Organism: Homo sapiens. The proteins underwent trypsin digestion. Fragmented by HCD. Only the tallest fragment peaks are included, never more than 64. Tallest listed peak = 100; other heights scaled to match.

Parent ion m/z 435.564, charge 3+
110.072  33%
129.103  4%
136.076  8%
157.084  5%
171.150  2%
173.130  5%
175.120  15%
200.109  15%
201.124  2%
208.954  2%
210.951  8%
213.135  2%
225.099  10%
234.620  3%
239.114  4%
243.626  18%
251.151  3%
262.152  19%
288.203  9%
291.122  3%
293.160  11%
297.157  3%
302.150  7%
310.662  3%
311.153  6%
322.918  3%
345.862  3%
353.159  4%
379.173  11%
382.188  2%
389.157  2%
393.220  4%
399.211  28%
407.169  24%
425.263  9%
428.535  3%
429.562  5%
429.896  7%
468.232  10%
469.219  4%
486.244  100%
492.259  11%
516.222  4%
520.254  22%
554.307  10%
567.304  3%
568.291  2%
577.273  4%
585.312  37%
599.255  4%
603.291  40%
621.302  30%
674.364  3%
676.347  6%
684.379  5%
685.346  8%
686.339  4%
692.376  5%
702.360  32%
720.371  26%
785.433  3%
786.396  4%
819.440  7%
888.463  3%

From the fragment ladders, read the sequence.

Precursor: m/z 435.564; charge: 3+; neutral mass: 1303.670 Da.

In the y series, reading runs from the C-terminus and begins at water plus a proton (19.018):
y1 175.120: +156.102 = R
y2 262.152: +87.032 = S
y3 399.211: +137.059 = H
y4 486.244: +87.033 = S
y5 585.312: +99.068 = V
y6 684.379: +99.067 = V
y7 785.433: +101.054 = T
Remainder from the last y ion to MH+: 519.24 = an unread stretch

Reading from the N-terminal end, the b series starts at a proton (1.007):
b ion 407.169: +406.162 = an unread stretch
b ion 520.254: +113.085 = L/I
b ion 621.302: +101.048 = T
b ion 720.371: +99.069 = V
b ion 819.440: +99.069 = V

Result: <gap 406.162>LTVVSHSR, incomplete where a mass is shown. L is written for L/I.

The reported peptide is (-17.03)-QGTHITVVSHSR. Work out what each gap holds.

(-17.03)-QGTH weighs 406.160, for the gap of 406.162.
The peptide's calculated mass is 1303.663 Da.

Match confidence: very high
Matched peaks: 175.120 y(1) | 262.152 y(2) | 399.211 y(3) | 200.109 y(3)(2+) | 486.244 y(4) | 243.626 y(4)(2+) | 585.312 y(5) | 293.160 y(5)(2+) | 684.379 y(6) | 785.433 y(7) | 393.220 y(7)(2+) | 345.862 y(9)(3+) | 407.169 b(4) | 520.254 b(5) | 621.302 b(6) | 311.153 b(6)(2+) | 720.371 b(7) | 819.440 b(8) | 382.188 y(3)-NH3 | 468.232 y(4)-H2O | 469.219 y(4)-NH3 | 234.620 y(4)-H2O(2+) | 567.304 y(5)-H2O | 568.291 y(5)-NH3 | 389.157 b(4)-H2O | 603.291 b(6)-H2O | 302.150 b(6)-H2O(2+) | 702.360 b(7)-H2O | 888.463 b(9)-H2O | 379.173 a(4) | 492.259 a(5) | 692.376 a(7) | 429.562 prec-H2O(3+) | 173.130 internal TV-CO | 201.124 internal TV | 225.099 internal SH | 239.114 internal TH | 251.151 internal HI | 110.072 H immonium | 429.896 prec-H2O(3+) M+1